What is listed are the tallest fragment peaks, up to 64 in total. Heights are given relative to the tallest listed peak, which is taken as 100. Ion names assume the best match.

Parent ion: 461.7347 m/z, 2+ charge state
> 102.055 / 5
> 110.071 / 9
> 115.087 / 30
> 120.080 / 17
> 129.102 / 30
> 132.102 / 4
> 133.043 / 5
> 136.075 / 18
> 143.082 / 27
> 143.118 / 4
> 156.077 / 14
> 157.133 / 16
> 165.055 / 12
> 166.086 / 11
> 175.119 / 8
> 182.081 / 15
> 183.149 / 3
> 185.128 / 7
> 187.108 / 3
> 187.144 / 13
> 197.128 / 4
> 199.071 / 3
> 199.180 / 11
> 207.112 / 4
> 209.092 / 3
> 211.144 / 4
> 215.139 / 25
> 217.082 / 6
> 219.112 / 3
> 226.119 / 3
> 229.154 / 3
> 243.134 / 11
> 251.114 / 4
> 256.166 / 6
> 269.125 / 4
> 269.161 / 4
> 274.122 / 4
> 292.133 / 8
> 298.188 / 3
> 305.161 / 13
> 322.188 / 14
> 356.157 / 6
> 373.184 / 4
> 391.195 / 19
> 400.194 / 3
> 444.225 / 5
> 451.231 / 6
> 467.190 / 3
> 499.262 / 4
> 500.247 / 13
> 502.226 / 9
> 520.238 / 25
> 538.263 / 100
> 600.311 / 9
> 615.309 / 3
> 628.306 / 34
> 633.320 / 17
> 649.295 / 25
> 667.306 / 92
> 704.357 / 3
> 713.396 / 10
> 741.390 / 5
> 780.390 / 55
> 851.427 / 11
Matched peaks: immonium E (102.055) | a2+ (115.087) | immonium F (120.080) | b2+ (143.082) | internal AL-CO (157.133) | y1+ (166.086) | internal AL (185.128) | internal ES-H2O (199.071) | internal LE-CO (215.139) | internal ES (217.082) | internal LE (243.134) | b3+ (256.166) | y2-NH3+ (305.161) | y2+ (322.188) | internal SER (373.184) | y3+ (451.231) | internal ESER (502.226) | y4+ (538.263) | y5-H2O+ (649.295) | y5+ (667.306) | y6+ (780.390) | y7+ (851.427)
Best hit: AALESERF
Confidence: 99%
PTMs: none
Mass error: -0.8 ppm
Bonds covered: 7 of 7
Protein: 26S proteasome non-ATPase regulatory subunit 6 (rpn-7, Q20585)
Protein positions: 296-303

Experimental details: The sample was sourced from Caenorhabditis elegans. Conditions of this sample: strain: syp-4::ha(ie29); gfp::cosa-1(meIs8); genotype: HA-tagged SYP-4, GFP-tagged COSA-1; material: meiotic nuclei from germline; time: young adult (48 hours after L1); medium: peptone-enriched nematode growth medium with E. coli OP50; treatment: bait: anti-HA antibody (SYP-4::HA); extract: anti-HA immunoprecipitation, in-gel digestion. Digestion enzyme: chymotrypsin.